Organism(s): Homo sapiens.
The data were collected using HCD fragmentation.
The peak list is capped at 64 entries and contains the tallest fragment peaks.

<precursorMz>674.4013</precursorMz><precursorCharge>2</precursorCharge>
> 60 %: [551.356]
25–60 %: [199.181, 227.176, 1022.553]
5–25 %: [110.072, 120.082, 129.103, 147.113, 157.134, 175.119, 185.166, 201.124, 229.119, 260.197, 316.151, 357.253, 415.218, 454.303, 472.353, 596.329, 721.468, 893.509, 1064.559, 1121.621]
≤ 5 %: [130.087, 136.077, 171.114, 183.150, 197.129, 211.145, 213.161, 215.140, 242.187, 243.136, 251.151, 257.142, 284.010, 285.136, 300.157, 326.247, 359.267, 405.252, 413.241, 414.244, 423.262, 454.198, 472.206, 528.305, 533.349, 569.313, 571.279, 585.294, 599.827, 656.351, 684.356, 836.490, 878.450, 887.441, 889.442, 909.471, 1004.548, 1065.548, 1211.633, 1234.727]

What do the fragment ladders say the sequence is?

Converting the precursor at m/z 674.4013 (2+) to neutral mass gives 1346.788 Da.

y series from the C-terminal end, starting value H2O + H+ (19.018):
y1 147.113: +128.095 = K
y2 260.197: +113.084 = L/I
y3 357.253: +97.056 = P
y4 454.303: +97.050 = P
y5 551.356: +97.053 = P
y7 721.468: +170.112 = perhaps A + V, or G + L/I (order unknown)
y8 836.490: +115.022 = D
y9 893.509: +57.019 = G
y10 1022.553: +129.044 = E
y11 1121.621: +99.068 = V
Mass difference, last y ion to MH+: 226.17 = perhaps L/I + L/I

The b-ion series, read from the N-terminus, with a start of 1.007 (one proton):
b2 227.176: +226.169 = perhaps L/I + L/I
b3 326.247: +99.071 = V
b ion 684.356: +358.109 = an open gap

Between the cleavages of b 684.356 and y 721.468, by the precursor mass: 57.02 = G
Between the cleavages of b 684.356 and y 551.356, by the precursor mass: 113.09 = L/I

These singly charged ions give only part of the sequence: <gap 226.169>VEGDGLPPPLK. Read L as L or I.

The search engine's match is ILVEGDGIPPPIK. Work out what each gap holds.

Gap 226.169 -> IL (226.168)
The whole peptide comes to 1346.781 Da, against 1346.788 measured.

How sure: 99%
Ion assignments: {"y1-H2O": 129.103, "y1-NH3": 130.087, "y1": 147.113, "int(GI)": 171.114, "int(IP-CO)": 183.150, "int(LV-CO)": 185.166, "a2": 199.181, "int(VE-CO)": 201.124, "int(IP)": 211.145, "int(LV)": 213.161, "b2": 227.176, "int(VE)": 229.119, "y2-H2O": 242.187, "y2": 260.197, "b3": 326.247, "y3": 357.253, "int(IPPP)": 405.252, "y4": 454.303, "y5": 551.356, "b7": 684.356, "y7": 721.468, "y8": 836.490, "y9": 893.509, "y10-H2O": 1004.548, "y10": 1022.553, "y11": 1121.621}